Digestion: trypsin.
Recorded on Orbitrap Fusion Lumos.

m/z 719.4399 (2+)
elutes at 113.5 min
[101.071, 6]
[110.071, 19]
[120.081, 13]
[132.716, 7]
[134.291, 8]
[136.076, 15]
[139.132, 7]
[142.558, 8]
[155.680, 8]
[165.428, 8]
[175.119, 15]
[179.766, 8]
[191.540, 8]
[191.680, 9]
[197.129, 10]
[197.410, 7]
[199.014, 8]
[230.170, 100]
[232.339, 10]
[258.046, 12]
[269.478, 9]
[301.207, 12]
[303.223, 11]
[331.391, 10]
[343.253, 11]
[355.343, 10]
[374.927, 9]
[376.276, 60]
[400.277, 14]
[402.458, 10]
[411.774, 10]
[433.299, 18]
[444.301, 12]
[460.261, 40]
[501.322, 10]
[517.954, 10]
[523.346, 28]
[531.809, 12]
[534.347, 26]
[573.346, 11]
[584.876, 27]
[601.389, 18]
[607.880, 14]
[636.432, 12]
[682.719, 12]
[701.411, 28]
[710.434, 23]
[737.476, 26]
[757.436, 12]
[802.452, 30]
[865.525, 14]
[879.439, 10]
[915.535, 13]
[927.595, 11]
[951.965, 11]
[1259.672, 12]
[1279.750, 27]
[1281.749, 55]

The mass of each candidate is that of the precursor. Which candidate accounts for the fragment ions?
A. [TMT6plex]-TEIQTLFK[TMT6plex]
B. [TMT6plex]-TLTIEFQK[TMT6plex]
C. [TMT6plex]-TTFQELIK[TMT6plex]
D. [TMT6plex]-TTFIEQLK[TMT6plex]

The answer is A, [TMT6plex]-TEIQTLFK[TMT6plex].

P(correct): 99%
Assigned peaks: [(230.170, "intact tag"), (376.276, "y1"), (460.261, "b2"), (802.452, "b5"), (523.346, "y2"), (701.411, "b4"), (737.476, "y4"), (710.434, "prec-H2O++"), (120.081, "imm F"), (915.535, "b6"), (636.432, "y3"), (303.223, "a1"), (573.346, "b3"), (101.071, "imm Q")]